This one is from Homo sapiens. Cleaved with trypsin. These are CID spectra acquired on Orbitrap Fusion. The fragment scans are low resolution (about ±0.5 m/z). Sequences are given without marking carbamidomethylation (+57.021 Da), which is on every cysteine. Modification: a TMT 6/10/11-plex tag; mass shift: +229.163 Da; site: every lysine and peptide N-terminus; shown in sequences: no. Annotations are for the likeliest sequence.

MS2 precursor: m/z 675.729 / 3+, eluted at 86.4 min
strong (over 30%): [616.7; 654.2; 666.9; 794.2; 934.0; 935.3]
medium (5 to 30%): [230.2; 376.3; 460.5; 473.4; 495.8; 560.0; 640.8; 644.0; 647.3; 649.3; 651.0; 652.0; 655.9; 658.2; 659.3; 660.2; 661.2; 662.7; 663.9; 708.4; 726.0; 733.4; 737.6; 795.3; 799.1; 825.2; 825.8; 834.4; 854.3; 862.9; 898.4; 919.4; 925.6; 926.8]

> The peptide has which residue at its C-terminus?
K, lysine.

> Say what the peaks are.
  376.3 y1+ +K
  733.4 y2+ +K
  460.5 y3++ +W
  495.8 y4++ +A
  560.0 y5++ +Q
  616.7 y6++ +I
  799.1 y9++ +SYD
  862.9 y10++ +Q
  794.2 b5+
  661.2 b4-H2O+
  795.3 b5+ M+1

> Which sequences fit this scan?
AQSYDIQAWKK
Confidence: 99%
Not ruled out: none